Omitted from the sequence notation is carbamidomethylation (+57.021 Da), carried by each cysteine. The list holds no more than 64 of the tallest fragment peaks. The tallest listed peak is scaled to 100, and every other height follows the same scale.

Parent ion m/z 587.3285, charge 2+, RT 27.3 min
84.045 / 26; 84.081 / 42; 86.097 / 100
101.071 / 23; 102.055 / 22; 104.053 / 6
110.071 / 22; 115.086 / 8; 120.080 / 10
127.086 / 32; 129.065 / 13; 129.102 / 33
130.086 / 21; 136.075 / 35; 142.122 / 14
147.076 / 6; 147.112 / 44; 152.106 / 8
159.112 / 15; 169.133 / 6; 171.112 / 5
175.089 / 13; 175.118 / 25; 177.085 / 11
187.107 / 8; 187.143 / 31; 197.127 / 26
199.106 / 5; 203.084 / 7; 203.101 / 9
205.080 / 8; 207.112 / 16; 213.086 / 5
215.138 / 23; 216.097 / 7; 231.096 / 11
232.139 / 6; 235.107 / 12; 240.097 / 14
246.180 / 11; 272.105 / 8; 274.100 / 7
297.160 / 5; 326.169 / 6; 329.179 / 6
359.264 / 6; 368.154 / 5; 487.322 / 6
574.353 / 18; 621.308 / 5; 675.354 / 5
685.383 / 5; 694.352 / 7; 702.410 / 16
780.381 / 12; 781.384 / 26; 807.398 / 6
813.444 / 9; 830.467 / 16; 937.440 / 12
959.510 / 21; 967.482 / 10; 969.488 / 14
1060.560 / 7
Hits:
#1 LTEQQSQLVK - confident
Modified residues: none
Monoisotopic mass: 1172.6401 Da
Backbone bonds with an ion: 9 of 9
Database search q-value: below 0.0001
Protein: Calmodulin regulated spectrin associated protein family member 3 (CAMSAP3, A0A671XIA2)
Organism: Sparus aurata
Neutral mass: 1172.642 Da
Labelled peaks: imm(L/I) at 86.097, y1 at 147.112, imm(K-NH3) at 84.081, y1-H2O at 129.102, a2 at 187.143, imm(E-H2O) at 84.045, b2-H2O at 197.127, b2 at 215.138, imm(Q) at 101.071, imm(E) at 102.055, y1-NH3 at 130.086, y8 at 959.510, y5 at 574.353, y7 at 830.467, y6 at 702.410, y2 at 246.180, y7-NH3 at 813.444, y9 at 1060.560, y3 at 359.264, internal-SQL at 329.179, b3-H2O at 326.169, y4 at 487.322, y6-NH3 at 685.383

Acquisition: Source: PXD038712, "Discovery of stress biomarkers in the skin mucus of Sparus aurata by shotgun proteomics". The sample material stems from Sparus aurata. Sample details: material: skin mucus; treatment: hypoxia. Proteolytic enzyme: trypsin. Analysis was carried out on Q Exactive.